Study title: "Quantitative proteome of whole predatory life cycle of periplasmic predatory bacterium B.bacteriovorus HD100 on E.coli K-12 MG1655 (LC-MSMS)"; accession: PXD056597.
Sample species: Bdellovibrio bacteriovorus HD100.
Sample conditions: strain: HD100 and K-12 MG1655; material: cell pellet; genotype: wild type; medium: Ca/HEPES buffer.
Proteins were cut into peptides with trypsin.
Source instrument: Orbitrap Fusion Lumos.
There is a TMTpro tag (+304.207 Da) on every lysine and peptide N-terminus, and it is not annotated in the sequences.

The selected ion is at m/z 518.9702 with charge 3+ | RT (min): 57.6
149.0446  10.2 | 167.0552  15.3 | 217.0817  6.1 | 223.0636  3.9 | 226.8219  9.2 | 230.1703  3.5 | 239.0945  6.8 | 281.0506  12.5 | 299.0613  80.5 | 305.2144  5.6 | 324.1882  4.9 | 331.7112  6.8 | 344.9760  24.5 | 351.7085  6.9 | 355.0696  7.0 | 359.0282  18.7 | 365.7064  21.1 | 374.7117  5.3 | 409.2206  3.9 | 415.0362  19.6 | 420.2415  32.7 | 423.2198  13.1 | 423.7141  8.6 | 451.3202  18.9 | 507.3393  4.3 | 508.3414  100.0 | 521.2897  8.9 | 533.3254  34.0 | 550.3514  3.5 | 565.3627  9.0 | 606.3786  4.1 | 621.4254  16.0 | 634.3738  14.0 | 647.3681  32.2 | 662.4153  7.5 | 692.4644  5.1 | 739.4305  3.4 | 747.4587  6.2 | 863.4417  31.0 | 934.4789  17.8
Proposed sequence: DLNTDALGK
Confidence: firm, 99%
Molecular formula: C55[13C]14H117N13[15N]4O22 | Calculated mass: 1553.8910 Da | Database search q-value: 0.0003 | Protein match: enoyl-CoA hydratase (Bd1836, Q6MM12) | Protein positions: 348-356
Marked peaks:
149.0446  10.2 none | 167.0552  15.3 none | 217.0817  6.1 TD internal | 223.0636  3.9 none | 226.8219  9.2 none | 230.1703  3.5 none | 239.0945  6.8 none | 281.0506  12.5 none | 299.0613  80.5 none | 305.2144  5.6 whole tag | 324.1882  4.9 none | 331.7112  6.8 none | 344.9760  24.5 none | 351.7085  6.9 none | 355.0696  7.0 none | 359.0282  18.7 none | 365.7064  21.1 none | 374.7117  5.3 none | 409.2206  3.9 none | 415.0362  19.6 none | 420.2415  32.7 b1 | 423.2198  13.1 none | 423.7141  8.6 none | 451.3202  18.9 y1 | 507.3393  4.3 none | 508.3414  100.0 y2 | 521.2897  8.9 none | 533.3254  34.0 b2 | 550.3514  3.5 none | 565.3627  9.0 none | 606.3786  4.1 none | 621.4254  16.0 y3 | 634.3738  14.0 none | 647.3681  32.2 b3 | 662.4153  7.5 none | 692.4644  5.1 y4 | 739.4305  3.4 none | 747.4587  6.2 none | 863.4417  31.0 b5 | 934.4789  17.8 b6